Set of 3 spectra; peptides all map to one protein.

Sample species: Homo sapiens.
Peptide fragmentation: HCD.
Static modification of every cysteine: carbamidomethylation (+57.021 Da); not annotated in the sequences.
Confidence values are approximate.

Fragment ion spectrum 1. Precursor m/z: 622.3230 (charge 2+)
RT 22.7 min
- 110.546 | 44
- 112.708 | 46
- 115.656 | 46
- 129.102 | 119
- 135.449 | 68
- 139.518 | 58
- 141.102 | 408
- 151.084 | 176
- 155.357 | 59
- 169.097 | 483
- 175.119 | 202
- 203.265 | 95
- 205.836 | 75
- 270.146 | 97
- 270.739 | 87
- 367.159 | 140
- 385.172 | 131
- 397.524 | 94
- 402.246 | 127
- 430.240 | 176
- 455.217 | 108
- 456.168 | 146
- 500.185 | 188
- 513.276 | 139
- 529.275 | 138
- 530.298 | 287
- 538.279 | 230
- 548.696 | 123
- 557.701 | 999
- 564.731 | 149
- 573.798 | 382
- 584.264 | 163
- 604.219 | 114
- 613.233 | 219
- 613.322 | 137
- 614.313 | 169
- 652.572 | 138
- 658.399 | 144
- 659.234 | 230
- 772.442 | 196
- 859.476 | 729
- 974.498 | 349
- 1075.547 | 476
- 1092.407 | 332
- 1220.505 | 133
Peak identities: y1 +R = 175.119, y3 +NL = 402.246, y5 +KQ = 658.399, y6 +N = 772.442, y7 +S = 859.476, y7^2 = 430.240, y8 +D = 974.498, y9 +T = 1075.547, y9^2 = 538.279, y10^2 +A = 573.798, b2 +PA = 169.097, b3 +T = 270.146, b4 +D = 385.172, y4-NH3 = 513.276, y9-H2O^2 = 529.275, b2-H2O = 151.084, b4-H2O = 367.159, a2 = 141.102, precursor-H2O^2 = 613.322
Plausible peptides:
1) PATDSNKQNLR [99%]

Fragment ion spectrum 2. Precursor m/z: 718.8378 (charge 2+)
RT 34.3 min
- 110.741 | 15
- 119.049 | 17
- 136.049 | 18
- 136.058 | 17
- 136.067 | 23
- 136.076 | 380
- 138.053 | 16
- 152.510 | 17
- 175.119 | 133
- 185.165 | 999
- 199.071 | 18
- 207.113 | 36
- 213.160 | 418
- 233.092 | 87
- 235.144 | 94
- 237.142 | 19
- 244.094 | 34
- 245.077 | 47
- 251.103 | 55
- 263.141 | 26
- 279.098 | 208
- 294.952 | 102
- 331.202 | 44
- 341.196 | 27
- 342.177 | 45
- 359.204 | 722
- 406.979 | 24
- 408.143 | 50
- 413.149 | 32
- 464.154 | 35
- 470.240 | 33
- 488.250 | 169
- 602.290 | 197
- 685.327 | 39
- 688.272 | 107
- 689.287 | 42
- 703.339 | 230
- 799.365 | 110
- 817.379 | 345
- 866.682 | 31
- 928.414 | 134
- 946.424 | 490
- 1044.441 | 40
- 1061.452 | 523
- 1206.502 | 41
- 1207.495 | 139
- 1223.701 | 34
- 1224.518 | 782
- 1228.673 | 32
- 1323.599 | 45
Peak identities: y1 +R = 175.119, y3 +PS = 359.204, y4 +E = 488.250, y5 +N = 602.290, y6 +T = 703.339, y7 +N = 817.379, y8 +E = 946.424, y9 +D = 1061.452, y10 +Y = 1224.518, b2 +IV = 213.160, y3-H2O = 341.196, y3-NH3 = 342.177, y4-H2O = 470.240, y6-H2O = 685.327, y7-H2O = 799.365, y8-H2O = 928.414, y10-H2O = 1206.502, y10-NH3 = 1207.495, a2 = 185.165, int VY-CO = 235.144, int EN = 244.094, int DE = 245.077, int YD-CO = 251.103, int VY = 263.141, int YD = 279.098, int YDE = 408.143, imm(Y) = 136.076
Plausible peptides:
1) IVYDENTNEPSR [99%]

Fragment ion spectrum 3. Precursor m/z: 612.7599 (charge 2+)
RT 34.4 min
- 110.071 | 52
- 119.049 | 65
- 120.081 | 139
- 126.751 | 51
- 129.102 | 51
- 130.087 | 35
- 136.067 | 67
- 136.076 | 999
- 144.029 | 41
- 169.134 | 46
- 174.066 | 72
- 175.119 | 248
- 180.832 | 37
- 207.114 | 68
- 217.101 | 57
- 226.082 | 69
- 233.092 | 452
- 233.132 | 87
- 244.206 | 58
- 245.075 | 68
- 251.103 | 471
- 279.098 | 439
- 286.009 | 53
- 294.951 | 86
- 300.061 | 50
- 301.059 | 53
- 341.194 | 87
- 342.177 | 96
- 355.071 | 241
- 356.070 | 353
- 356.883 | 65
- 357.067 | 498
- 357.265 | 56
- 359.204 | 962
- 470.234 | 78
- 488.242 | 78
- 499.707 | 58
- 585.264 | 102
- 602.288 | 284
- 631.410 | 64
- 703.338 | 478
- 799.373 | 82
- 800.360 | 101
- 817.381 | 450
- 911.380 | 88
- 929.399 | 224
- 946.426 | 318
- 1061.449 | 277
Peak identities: y1 +R = 175.119, y3 +PS = 359.204, y4 +E = 488.242, y5 +N = 602.288, y6 +T = 703.338, y7 +N = 817.381, y8 +E = 946.426, y9 +D = 1061.449, b2 +YD = 279.098, y3-H2O = 341.194, y3-NH3 = 342.177, y4-H2O = 470.234, y5-NH3 = 585.264, y7-H2O = 799.373, y7-NH3 = 800.360, y8-NH3 = 929.399, a2 = 251.103, int DE = 245.075, imm(Y) = 136.076
Plausible peptides:
1) YDENTNEPSR [99%]

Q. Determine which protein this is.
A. Dual specificity protein phosphatase 10 (DUSP10, Q9Y6W6).

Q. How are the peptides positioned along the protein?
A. IVYDENTNEPSR (234-245), YDENTNEPSR (236-245), PATDSNKQNLR (374-384).

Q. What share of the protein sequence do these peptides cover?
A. Residue count: 23 covered of 482 total (5%).